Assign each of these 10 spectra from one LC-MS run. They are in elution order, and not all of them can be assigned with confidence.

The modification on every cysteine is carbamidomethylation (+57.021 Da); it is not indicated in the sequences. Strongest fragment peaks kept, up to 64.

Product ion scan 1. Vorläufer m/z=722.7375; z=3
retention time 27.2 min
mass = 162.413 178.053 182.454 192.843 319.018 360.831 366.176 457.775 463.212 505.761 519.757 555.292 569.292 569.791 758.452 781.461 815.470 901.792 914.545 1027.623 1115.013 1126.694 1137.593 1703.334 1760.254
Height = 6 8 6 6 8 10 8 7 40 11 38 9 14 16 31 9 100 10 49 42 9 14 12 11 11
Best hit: MDKAQVHDIVLVGGSTRIPK selected as M+2
Posterior probability: 0.90
Order taken from the database: M1-D8, G14-K20
Fragment ions: y8 at 815.47, y9 at 914.55, y10 at 1027.62, b8++ at 463.21, b9++ at 519.76, y7 at 758.45, b10++ iso1 at 569.79, y11 at 1126.69, b10++ at 569.29, b10 at 1137.59, internal HDI at 366.18, y9++ at 457.78

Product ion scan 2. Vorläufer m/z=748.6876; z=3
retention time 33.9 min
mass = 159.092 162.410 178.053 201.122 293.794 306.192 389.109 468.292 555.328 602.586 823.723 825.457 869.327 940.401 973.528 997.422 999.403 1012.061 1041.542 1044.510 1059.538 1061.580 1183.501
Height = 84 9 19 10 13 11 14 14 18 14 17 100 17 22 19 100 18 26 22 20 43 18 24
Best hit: ALRVDVGNFSWGSECCTRK selected as M+2
Posterior probability: 0.90
Order taken from the database: A1-D5, V6-N8, F9-S10, S13-K19
Fragment ions: y8 at 997.42, b8 at 825.46, imm W at 159.09, y9 at 1183.50, b10-H2O at 1041.54, y7 at 940.40, b5 at 555.33

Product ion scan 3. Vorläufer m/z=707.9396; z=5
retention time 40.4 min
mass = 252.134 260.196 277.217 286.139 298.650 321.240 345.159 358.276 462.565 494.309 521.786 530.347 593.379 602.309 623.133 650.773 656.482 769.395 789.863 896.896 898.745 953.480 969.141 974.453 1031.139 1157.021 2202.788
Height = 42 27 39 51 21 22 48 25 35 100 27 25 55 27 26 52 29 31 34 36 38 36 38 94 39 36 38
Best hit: VNMVGIDIFTNKKYEDMCPSTHNMDVPHIK selected as M+2
Posterior probability: 0.55
Fragment ions: y4 at 494.31, y5 at 593.38, internal GID at 286.14, b3 at 345.16, y8 at 953.48, y19-NH3++ at 1157.02, y2 at 260.20

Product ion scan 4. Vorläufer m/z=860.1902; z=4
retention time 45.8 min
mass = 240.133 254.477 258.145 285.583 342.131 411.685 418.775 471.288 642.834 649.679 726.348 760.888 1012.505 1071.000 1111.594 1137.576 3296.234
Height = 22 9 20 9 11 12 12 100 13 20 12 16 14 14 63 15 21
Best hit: GISVTAYSPLGSPDRPWAKPEDPSLLDDPNIK selected as M+2
Posterior probability: 0.60
Fragment ions: y4 at 471.29, y10 at 1111.59, b3-H2O at 240.13, b3 at 258.15, internal PED at 342.13

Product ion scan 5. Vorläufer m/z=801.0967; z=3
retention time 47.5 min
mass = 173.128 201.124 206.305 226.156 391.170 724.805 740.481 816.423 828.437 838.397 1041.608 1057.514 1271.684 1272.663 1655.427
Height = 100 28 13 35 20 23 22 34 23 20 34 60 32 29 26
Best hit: TVPKTVENFITLATGEKGFGYK selected as M+1
Posterior probability: 0.55
Fragment ions: a2 at 173.13, y10 at 1057.51, internal PK at 226.16, y12 at 1271.68, b2 at 201.12, y7 at 828.44

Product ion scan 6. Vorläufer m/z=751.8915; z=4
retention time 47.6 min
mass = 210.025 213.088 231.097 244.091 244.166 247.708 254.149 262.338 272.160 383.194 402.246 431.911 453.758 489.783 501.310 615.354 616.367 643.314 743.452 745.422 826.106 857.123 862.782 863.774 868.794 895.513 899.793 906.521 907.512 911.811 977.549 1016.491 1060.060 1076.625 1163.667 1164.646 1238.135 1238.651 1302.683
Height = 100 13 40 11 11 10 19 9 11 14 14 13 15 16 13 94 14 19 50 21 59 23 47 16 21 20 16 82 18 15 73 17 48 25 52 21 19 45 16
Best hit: AVTEQGGELSNEERNLLSVAYKNVVGAR selected as M+1
Posterior probability: 0.80
Fragment ions: y6 at 615.35, y8 at 906.52, y9 at 977.55, y11 at 1163.67, y7 at 743.45, y19++ at 1060.06, internal TE at 231.10, y10 at 1076.63, b7 at 643.31, y23++ at 1238.14, b3-H2O at 254.15, y8++ at 453.76, y4 at 402.25, b4-H2O at 383.19, y5 at 501.31, internal TE-H2O at 213.09, internal NE at 244.09, a3 at 244.17, b3 at 272.16

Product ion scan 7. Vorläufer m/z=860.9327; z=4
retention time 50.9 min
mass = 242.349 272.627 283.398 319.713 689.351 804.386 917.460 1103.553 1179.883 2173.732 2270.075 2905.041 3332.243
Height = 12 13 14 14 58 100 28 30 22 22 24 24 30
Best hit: TVKQQYMDLPQGDKVQAMYIWIDGTGEGLR
Posterior probability: 0.55
Fragment ions: y8 at 804.39, y7 at 689.35, y10 at 1103.55, y9 at 917.46

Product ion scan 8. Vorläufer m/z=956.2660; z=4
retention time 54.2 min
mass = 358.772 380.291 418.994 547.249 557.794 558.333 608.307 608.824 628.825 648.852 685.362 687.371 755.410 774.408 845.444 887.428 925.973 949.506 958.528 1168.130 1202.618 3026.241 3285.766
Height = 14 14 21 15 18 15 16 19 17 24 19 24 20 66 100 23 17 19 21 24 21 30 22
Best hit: VVRQSDSDKVTVIGAGVTLHEALTAADQLASEGVNIR selected as M+2
Posterior probability: 0.60
Fragment ions: y8 at 845.44, y7 at 774.41, b12-H2O++ at 648.85, y6 at 687.37, y9 at 958.53, b6 at 685.36, b10++ at 557.79, y5 at 558.33

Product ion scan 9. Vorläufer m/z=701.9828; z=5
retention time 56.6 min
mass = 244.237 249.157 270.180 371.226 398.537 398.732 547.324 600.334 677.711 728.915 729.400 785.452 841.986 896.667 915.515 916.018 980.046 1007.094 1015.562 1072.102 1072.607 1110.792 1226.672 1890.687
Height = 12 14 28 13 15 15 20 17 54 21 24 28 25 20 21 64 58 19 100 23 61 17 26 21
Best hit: VAVITGITGQDGSYLAEFLLEKGYEVHGILRR selected as M+1
Posterior probability: 0.90
From protein: GDP-mannose 4,6 dehydratase (gmds, A0A1S3KJC7)
Order taken from the database: V1-V3, I4-Y14, L20-K22, G23-R32
Fragment ions: y17++ at 1015.56, y15++ iso1 at 916.02, y18++ iso1 at 1072.61, y16++ at 980.05, b3 at 270.18, y13++ at 785.45, y14++ at 841.99, y18++ at 1072.10, y15++ at 915.52, y10++ at 600.33, internal LEK at 371.23

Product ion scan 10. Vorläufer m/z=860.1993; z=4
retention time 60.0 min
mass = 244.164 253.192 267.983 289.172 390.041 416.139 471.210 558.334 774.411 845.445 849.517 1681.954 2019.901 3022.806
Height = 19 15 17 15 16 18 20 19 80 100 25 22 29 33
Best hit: QSDSDKVTVIGAGVTLHEALAAADQLASEGVNIR selected as M+2
Posterior probability: 0.60
Fragment ions: y8 at 845.45, y7 at 774.41, y5 at 558.33

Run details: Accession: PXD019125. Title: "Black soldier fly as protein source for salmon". Organism: Salmo salar. The study tested how diets with graded levels of black soldier fly larvae meal or paste, replacing part of the protein of a fishmeal and plant protein control diet, affect gut health, immune response and the skin mucus proteome of pre-smolt Atlantic salmon. Seven diets (two controls, three larvae meal levels, two larvae paste levels) were fed to triplicate tanks for seven weeks, and skin mucus from three fish per diet was analysed by label-free proteomics. Recorded for this sample: material: skin mucus; time: 7 weeks of feeding. The peptides result from digestion with trypsin. The fragmentation method was HCD, and the measurements were made on Q Exactive.